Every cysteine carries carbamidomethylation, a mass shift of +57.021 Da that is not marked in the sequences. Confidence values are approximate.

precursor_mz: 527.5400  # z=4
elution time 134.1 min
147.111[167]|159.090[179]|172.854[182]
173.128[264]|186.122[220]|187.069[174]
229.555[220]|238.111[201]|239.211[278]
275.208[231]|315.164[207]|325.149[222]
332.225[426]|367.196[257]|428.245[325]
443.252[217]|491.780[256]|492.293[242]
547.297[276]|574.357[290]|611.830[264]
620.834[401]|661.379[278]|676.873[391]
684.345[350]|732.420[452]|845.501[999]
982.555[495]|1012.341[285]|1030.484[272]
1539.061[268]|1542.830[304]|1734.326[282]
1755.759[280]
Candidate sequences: {"APSSLLDALEQHLASLEGKK": 0.99}
Formula: C92H155N25O31
Monoisotopic mass: 2106.1321 Da
Intensity explained: 59%
Bonds covered: 10 of 19
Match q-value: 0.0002
Protein: PICALM (MEDL_50572, A0A8S3U662)
Protein's organism: Mytilus edulis
Peaks accounted for:
147.111  y1
186.122  int. GK
187.069  int. DA
275.208  y2
315.164  int. EGK
325.149  b4-18
332.225  y3
428.245  int. LEGK
443.252  y4-18
491.780  y9^2+
547.297  y10-17^2+
574.357  y5
661.379  y6
676.873  y12^2+
684.345  b7
732.420  y7
845.501  y8
982.555  y9

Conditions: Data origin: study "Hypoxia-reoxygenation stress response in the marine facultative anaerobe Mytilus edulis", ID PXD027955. The specimen is from Mytilus edulis. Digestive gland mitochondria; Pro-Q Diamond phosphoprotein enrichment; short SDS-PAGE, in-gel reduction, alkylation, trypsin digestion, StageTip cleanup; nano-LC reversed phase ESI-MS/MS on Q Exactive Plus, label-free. Conditions of this sample: material: digestive gland mitochondria; extract: phosphoprotein enrichment; treatment: normoxic control. Digestion: trypsin.